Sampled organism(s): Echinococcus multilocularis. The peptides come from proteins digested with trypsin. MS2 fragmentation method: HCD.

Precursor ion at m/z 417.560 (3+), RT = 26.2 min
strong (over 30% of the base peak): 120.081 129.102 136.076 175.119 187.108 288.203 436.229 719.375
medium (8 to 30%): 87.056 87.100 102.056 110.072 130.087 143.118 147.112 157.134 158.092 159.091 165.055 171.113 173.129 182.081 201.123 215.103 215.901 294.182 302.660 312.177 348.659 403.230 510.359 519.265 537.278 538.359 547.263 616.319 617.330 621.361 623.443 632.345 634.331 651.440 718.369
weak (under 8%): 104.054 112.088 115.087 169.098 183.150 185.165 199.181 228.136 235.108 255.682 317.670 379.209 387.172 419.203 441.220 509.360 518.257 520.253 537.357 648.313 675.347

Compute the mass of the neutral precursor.
By the relation M = (m/z − 1.00728) × 3, M is 1249.658 Da.

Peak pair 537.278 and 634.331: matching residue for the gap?
The distance between the peaks is 97.053, which fits the residue mass of proline (P), 97.053.

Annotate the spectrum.
y1 +R at 175.119, y3 +GF at 379.209, y4 +G at 436.229, y5 +T at 537.278, y6 +P at 634.331, y6²⁺ at 317.670, y1-NH3 at 158.092, y4-NH3 at 419.203, y5-H2O at 519.265, y5-NH3 at 520.253, y6-H2O at 616.319, immonium N at 87.056, immonium R-NH3 at 112.088, immonium F at 120.081

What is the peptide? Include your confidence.
FKLNNPTGGFR
Confidence: very strong, 99%

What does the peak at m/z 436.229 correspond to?
Identity of m/z 436.229: y4 - the last 4 residues (GGFR), charge 1+.

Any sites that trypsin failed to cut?
1 in total, after K2.